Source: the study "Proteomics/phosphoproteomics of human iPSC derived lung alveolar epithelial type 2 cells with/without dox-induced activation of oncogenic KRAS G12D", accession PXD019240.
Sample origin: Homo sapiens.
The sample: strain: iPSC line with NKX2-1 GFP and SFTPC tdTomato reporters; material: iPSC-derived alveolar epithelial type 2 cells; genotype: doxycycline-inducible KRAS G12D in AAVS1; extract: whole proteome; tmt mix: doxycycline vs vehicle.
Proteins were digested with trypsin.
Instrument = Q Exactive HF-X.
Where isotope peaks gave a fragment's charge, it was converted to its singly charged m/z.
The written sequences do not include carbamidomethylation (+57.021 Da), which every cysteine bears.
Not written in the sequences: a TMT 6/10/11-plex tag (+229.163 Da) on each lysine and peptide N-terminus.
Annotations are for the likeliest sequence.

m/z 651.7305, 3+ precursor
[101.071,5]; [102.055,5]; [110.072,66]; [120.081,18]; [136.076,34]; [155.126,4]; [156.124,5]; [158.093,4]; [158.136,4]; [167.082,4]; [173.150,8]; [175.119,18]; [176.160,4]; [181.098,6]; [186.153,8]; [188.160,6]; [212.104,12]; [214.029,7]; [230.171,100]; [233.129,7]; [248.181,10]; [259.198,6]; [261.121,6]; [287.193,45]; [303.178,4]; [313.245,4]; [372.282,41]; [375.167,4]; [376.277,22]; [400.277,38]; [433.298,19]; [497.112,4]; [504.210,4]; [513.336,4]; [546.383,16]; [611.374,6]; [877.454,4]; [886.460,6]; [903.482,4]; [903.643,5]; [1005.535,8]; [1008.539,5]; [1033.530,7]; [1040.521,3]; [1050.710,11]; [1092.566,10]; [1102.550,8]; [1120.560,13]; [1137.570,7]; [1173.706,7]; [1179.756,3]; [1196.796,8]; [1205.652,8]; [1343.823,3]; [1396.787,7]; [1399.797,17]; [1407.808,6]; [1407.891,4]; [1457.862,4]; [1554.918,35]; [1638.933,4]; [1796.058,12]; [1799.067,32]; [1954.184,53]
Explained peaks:
- y1 +K, 376.277
- y2 +G, 433.298
- y3 +L, 546.383
- y4 +K, 903.643
- y5 +F, 1050.710
- y6 +E, 1179.756
- b1 +G, 287.193
- b2 +I, 400.277
- b4 +PN, 611.374
- b6 +YE, 903.482
- b8 +FK, 1407.808
- b6-17, 886.460
- b7-17, 1033.530
- a1, 259.198
- a2, 372.282
- int PNY, 375.167
- int PNYE, 504.210
- int PNYEFK, 1008.539
- imm. E, 102.055
- imm. F, 120.081
- imm. Y, 136.076
- whole tag, 230.171
Plausible peptides: {"GIPNYEFKLGK": "99%"}
Modifications: only the fixed ones
Calculated mass: 1952.1704 Da
Precursor mass error: -0.4 ppm
Cleavages seen: 9 of 10
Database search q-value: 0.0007
Organism: Homo sapiens
Measured neutral mass: 1952.170 Da
Residues whose order the peaks leave open: P3-N4